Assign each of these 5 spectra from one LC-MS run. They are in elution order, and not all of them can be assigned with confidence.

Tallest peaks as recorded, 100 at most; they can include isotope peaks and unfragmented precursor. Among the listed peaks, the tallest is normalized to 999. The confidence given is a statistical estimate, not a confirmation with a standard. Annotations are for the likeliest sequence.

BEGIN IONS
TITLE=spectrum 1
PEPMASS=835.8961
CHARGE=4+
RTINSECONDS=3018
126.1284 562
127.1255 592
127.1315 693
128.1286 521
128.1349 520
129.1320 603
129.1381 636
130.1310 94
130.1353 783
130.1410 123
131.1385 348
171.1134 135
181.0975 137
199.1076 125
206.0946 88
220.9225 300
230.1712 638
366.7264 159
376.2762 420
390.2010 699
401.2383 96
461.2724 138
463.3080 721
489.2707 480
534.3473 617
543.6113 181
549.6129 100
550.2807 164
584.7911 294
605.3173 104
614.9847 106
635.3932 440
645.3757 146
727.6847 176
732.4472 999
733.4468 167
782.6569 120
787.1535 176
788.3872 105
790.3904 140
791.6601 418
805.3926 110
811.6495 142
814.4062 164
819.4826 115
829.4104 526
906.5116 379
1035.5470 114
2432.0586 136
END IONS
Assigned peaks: 376.2762 = y1, 463.3080 = y2, 534.3473 = y3, 635.3932 = y4, 732.4472 = y5, 366.7264 = y5²⁺, 819.4826 = y6, 906.5116 = y7, 1035.5470 = y8, 390.2010 = b1, 489.2707 = b2, 829.4104 = b5, 550.2807 = b7²⁺, 401.2383 = y6-H2O²⁺, 584.7911 = b8-H3PO4²⁺, 461.2724 = a2, 171.1134 = internal-PT-CO, 181.0975 = internal-PT-H2O, 199.1076 = internal-PT, 230.1712 = cleaved tag, 126.1284 = reporter ion, 127.1255 = reporter ion, 127.1315 = reporter ion, 128.1286 = reporter ion, 128.1349 = reporter ion, 129.1320 = reporter ion, 129.1381 = reporter ion, 130.1310 = reporter ion, 130.1353 = reporter ion, 130.1410 = reporter ion, 131.1385 = reporter ion, 733.4468 = y5+i
Candidate peptides:
1) (+229.16)-C(+57.02)VPQDNRS(+79.97)PHRS(+79.97)PVQSAESSPTASK(+229.16)	likely, 75%
2) (+229.16)-C(+57.02)VPQDNRS(+79.97)PHRSPVQS(+79.97)AESSPTASK(+229.16)	long shot, 20%
Organism: Mus musculus

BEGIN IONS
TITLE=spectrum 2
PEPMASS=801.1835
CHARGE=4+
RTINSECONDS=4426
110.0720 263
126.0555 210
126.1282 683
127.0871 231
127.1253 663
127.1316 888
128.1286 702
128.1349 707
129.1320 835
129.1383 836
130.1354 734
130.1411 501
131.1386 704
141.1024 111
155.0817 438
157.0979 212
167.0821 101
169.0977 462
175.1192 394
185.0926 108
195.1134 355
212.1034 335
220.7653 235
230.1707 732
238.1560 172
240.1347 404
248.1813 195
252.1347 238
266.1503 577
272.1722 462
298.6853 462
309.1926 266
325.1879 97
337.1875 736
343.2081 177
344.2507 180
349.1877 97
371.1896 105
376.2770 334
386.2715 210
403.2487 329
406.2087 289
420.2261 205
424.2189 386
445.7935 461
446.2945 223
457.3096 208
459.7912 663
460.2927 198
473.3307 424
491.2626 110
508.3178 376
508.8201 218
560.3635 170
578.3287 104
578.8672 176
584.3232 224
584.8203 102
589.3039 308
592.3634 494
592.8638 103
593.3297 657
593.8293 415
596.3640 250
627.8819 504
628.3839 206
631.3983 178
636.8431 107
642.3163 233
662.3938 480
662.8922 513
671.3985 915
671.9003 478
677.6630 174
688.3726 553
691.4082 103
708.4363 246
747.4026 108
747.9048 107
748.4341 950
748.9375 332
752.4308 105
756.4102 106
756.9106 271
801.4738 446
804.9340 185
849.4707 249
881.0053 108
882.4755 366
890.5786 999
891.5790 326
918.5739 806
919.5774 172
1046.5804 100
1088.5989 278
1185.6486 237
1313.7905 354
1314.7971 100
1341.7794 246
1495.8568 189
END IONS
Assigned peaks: 175.1192 = y1, 272.1722 = y2, 343.2081 = y3, 596.3640 = y5, 298.6853 = y5²⁺, 642.3163 = y12²⁺, 386.2715 = b1, 457.3096 = b2, 708.4363 = b5, 403.2487 = b6²⁺, 918.5739 = b7, 459.7912 = b7²⁺, 508.3178 = b8²⁺, 592.3634 = b10²⁺, 627.8819 = b11²⁺, 1341.7794 = b12, 671.3985 = b12²⁺, 1495.8568 = b14, 748.4341 = b14²⁺, 881.0053 = b17²⁺, 849.4707 = y8-H3PO4, 1088.5989 = y11-H3PO4, 1185.6486 = y12-H3PO4, 593.3297 = y12-H3PO4²⁺, 636.8431 = y13-H3PO4²⁺, 756.4102 = y16-H3PO4²⁺, 804.9340 = y17-H3PO4²⁺, 691.4082 = b5-NH3, 662.3938 = b12-H2O²⁺, 890.5786 = a7, 1313.7905 = a12, 127.0871 = internal-PG-CO, 141.1024 = internal-AP-CO, 155.0817 = internal-PG, 157.0979 = internal-SP-CO, 167.0821 = internal-SP-H2O, 169.0977 = internal-AP, 185.0926 = internal-SP, 195.1134 = internal-PP, 240.1347 = internal-PAA, 252.1347 = internal-PPG, 266.1503 = internal-APP, 337.1875 = internal-PPAA, 349.1877 = internal-PPGP, 420.2261 = internal-PGPPA, 424.2189 = internal-PPAAS, 491.2626 = internal-PGPPAA, 230.1707 = cleaved tag, 126.1282 = reporter ion, 127.1253 = reporter ion, 127.1316 = reporter ion, 128.1286 = reporter ion, 128.1349 = reporter ion, 129.1320 = reporter ion, 129.1383 = reporter ion, 130.1354 = reporter ion, 130.1411 = reporter ion, 131.1386 = reporter ion, 460.2927 = b7²⁺+i, 508.8201 = b8²⁺+i, 592.8638 = b10²⁺+i, 593.8293 = y12-H3PO4²⁺+i, 628.3839 = b11²⁺+i, 662.8922 = b12-H2O²⁺+i, 671.9003 = b12²⁺+i, 748.9375 = b14²⁺+i, 891.5790 = a7+i, 919.5774 = b7+i, 1314.7971 = a12+i
Candidate peptides:
1) (+229.16)-RAPPGPLPPAASPGPPAASPPAAPSS(+79.97)PRAPR	very likely, 95%
Organism: Mus musculus

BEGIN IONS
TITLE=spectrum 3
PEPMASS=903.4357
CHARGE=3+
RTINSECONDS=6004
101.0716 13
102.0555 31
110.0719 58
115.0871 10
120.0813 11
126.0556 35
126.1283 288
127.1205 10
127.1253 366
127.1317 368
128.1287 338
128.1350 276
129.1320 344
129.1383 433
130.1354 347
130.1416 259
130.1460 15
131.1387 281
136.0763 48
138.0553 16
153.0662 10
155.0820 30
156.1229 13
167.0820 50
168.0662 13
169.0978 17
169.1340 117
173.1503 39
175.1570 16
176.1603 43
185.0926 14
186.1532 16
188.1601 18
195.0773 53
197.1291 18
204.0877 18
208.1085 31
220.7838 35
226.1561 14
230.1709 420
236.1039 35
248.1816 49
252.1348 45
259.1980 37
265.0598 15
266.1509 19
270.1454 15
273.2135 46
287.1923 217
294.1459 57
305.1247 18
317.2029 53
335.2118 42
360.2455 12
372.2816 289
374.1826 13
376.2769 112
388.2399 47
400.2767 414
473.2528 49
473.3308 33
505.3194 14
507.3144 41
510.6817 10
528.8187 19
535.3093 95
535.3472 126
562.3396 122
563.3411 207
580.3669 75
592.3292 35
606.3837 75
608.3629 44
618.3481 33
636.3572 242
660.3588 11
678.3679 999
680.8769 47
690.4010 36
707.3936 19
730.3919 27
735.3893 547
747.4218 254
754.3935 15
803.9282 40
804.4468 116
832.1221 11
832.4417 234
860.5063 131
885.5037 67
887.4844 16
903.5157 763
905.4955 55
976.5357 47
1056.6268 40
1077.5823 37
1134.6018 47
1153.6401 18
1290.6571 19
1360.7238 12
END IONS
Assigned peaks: 376.2769 = y1, 505.3194 = y2, 562.3396 = y3, 690.4010 = y4, 747.4218 = y5, 860.5063 = y6, 1056.6268 = y8, 528.8187 = y8²⁺, 317.2029 = b1, 388.2399 = b2, 535.3093 = b3, 636.3572 = b4, 804.4468 = b6, 905.4955 = b7, 976.5357 = b8, 1077.5823 = b9, 1134.6018 = b10, 730.3919 = y5-NH3, 618.3481 = b4-H2O, 887.4844 = b7-H2O, 1290.6571 = b12-H3PO4, 360.2455 = a2, 507.3144 = a3, 608.3629 = a4, 252.1348 = internal-TPA-H2O, 270.1454 = internal-TPA, 101.0716 = imm(Q), 102.0555 = imm(E), 120.0813 = imm(F), 230.1709 = cleaved tag, 126.1283 = reporter ion, 127.1205 = reporter ion, 127.1253 = reporter ion, 127.1317 = reporter ion, 128.1287 = reporter ion, 128.1350 = reporter ion, 129.1320 = reporter ion, 129.1383 = reporter ion, 130.1354 = reporter ion, 130.1416 = reporter ion, 130.1460 = reporter ion, 131.1387 = reporter ion
Candidate peptides:
1) (+229.16)-SAFTPATATGSS(+79.97)PS(+79.97)PVLGQGEK(+229.16)	likely, 70%
2) (+229.16)-SAFTPATATGS(+79.97)SPS(+79.97)PVLGQGEK(+229.16)	long shot, 25%
Organism: Mus musculus

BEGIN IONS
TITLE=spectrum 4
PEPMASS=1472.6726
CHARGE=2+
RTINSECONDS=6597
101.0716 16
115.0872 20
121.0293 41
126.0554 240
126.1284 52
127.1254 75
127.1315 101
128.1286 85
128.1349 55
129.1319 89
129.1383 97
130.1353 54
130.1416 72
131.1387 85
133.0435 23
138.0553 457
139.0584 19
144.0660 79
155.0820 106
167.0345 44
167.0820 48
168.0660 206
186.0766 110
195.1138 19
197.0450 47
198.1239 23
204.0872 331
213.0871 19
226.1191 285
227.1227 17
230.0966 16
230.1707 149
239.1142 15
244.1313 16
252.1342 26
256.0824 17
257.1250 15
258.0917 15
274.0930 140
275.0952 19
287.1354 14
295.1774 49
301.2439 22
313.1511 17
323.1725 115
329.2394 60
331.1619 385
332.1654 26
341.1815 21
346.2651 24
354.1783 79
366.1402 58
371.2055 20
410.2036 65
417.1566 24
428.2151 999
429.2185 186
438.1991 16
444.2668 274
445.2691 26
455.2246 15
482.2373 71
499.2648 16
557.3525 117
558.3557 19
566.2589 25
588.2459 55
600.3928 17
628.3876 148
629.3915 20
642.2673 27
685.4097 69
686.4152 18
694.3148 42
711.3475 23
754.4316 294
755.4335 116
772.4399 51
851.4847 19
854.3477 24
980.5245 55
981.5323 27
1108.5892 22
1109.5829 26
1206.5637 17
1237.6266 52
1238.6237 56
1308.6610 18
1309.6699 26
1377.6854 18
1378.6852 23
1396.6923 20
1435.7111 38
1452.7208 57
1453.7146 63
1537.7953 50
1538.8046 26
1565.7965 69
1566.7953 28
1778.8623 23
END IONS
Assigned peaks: 331.1619 = y4, 428.2151 = y5, 588.2459 = y6, 329.2394 = b1, 444.2668 = b2, 557.3525 = b3, 628.3876 = b4, 685.4097 = b5, 1206.5637 = b9, 313.1511 = y4-H2O, 410.2036 = y5-H2O, 754.4316 = b6-H3PO4, 851.4847 = b7-H3PO4, 980.5245 = b8-H3PO4, 1108.5892 = b9-H3PO4, 1237.6266 = b10-H3PO4, 1308.6610 = b11-H3PO4, 1452.7208 = b13-H3PO4, 1565.7965 = b14-H3PO4, 301.2439 = a1, 600.3928 = a4, 155.0820 = internal-PG, 195.1138 = internal-PP, 198.1239 = internal-PQ-CO, 213.0871 = internal-PD, 226.1191 = internal-PQ, 230.0966 = internal-C(+57.02)P-CO, 252.1342 = internal-PPG, 257.1250 = internal-QQ, 258.0917 = internal-C(+57.02)P, 323.1725 = internal-PPGA, 354.1783 = internal-PQQ, 417.1566 = internal-QQC(+57.02), 438.1991 = internal-PDPQ, 482.2373 = internal-PQQQ, 566.2589 = internal-PDPQQ, 642.2673 = internal-PQQQC(+57.02), 694.3148 = internal-PDPQQQ, 101.0716 = imm(Q), 133.0435 = imm(C(cam)), 230.1707 = cleaved tag, 126.1284 = reporter ion, 127.1254 = reporter ion, 127.1315 = reporter ion, 128.1286 = reporter ion, 128.1349 = reporter ion, 129.1319 = reporter ion, 129.1383 = reporter ion, 130.1353 = reporter ion, 130.1416 = reporter ion, 131.1387 = reporter ion, 227.1227 = internal-PQ+i, 332.1654 = y4+i, 429.2185 = y5+i, 445.2691 = b2+i, 558.3557 = b3+i, 629.3915 = b4+i, 686.4152 = b5+i, 755.4335 = b6-H3PO4+i, 981.5323 = b8-H3PO4+i, 1109.5829 = b9-H3PO4+i, 1238.6237 = b10-H3PO4+i, 1309.6699 = b11-H3PO4+i, 1453.7146 = b13-H3PO4+i, 1566.7953 = b14-H3PO4+i
Candidate peptides:
1) (+229.16)-VDLAGS(+79.97)PEQEASGLPDPQQQC(+57.02)PPGAS	near certain, 99%
Organism: Mus musculus

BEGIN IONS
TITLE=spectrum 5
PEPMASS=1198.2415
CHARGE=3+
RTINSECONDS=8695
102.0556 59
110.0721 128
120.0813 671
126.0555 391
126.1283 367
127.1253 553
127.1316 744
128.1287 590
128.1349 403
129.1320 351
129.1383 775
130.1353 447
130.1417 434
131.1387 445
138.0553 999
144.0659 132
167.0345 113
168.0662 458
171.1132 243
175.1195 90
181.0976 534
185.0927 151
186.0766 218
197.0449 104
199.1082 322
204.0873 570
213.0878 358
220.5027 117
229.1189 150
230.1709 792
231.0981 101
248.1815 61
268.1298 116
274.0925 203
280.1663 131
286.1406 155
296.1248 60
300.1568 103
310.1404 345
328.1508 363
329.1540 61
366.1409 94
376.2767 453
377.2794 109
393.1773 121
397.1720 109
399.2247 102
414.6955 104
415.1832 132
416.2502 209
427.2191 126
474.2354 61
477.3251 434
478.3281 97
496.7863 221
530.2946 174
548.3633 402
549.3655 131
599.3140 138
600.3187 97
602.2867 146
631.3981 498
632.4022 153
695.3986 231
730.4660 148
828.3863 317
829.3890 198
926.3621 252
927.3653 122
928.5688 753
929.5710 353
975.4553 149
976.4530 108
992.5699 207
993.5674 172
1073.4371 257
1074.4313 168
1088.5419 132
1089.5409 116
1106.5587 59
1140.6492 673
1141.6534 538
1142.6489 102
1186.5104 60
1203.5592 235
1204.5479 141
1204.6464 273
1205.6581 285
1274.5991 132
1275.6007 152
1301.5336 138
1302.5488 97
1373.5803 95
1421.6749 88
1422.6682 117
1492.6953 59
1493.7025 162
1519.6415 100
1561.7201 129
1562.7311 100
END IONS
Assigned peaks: 376.2767 = y1, 477.3251 = y2, 548.3633 = y3, 695.3986 = y4, 992.5699 = y7, 496.7863 = y7²⁺, 1204.6464 = y9, 416.2502 = b1, 530.2946 = b2, 926.3621 = b5, 1073.4371 = b6, 1186.5104 = b7, 1301.5336 = b8, 1519.6415 = b10, 631.3981 = y4-CH4SO, 730.4660 = y5-CH4SO, 928.5688 = y7-CH4SO, 1140.6492 = y9-CH4SO, 599.3140 = b3-H3PO4, 828.3863 = b5-H3PO4, 975.4553 = b6-H3PO4, 1088.5419 = b7-H3PO4, 1203.5592 = b8-H3PO4, 1274.5991 = b9-H3PO4, 1421.6749 = b10-H3PO4, 1492.6953 = b11-H3PO4, 268.1298 = internal-SPT-H2O, 286.1406 = internal-SPT, 300.1568 = internal-IDA, 310.1404 = internal-PDP, 328.1508 = internal-PTE, 415.1832 = internal-SPTE, 427.2191 = internal-PTEV, 102.0556 = imm(E), 120.0813 = imm(F), 230.1709 = cleaved tag, 126.1283 = reporter ion, 127.1253 = reporter ion, 127.1316 = reporter ion, 128.1287 = reporter ion, 128.1349 = reporter ion, 129.1320 = reporter ion, 129.1383 = reporter ion, 130.1353 = reporter ion, 130.1417 = reporter ion, 131.1387 = reporter ion, 329.1540 = internal-PTE+i, 377.2794 = y1+i, 478.3281 = y2+i, 549.3655 = y3+i, 600.3187 = b3-H3PO4+i, 632.4022 = y4-CH4SO+i, 829.3890 = b5-H3PO4+i, 927.3653 = b5+i, 929.5710 = y7-CH4SO+i, 976.4530 = b6-H3PO4+i, 993.5674 = y7+i, 1074.4313 = b6+i, 1089.5409 = b7-H3PO4+i, 1141.6534 = y9-CH4SO+i, 1142.6489 = y9-CH4SO+2i, 1205.6581 = y9+i, 1275.6007 = b9-H3PO4+i, 1422.6682 = b10-H3PO4+i
Candidate peptides:
1) (+229.16)-WNS(+79.97)NDFIDAFASPTEVEGVPDPTVM(+15.99)ATK(+229.16)	near certain, 99%
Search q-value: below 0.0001 | Organism: Mus musculus

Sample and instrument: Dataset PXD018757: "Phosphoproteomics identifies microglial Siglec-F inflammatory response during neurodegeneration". Material from Mus musculus was analysed. Experimental condition: method: TMT labelled, phosphopeptide enrichment, LC-MS/MS. The protease used was trypsin. These are HCD spectra.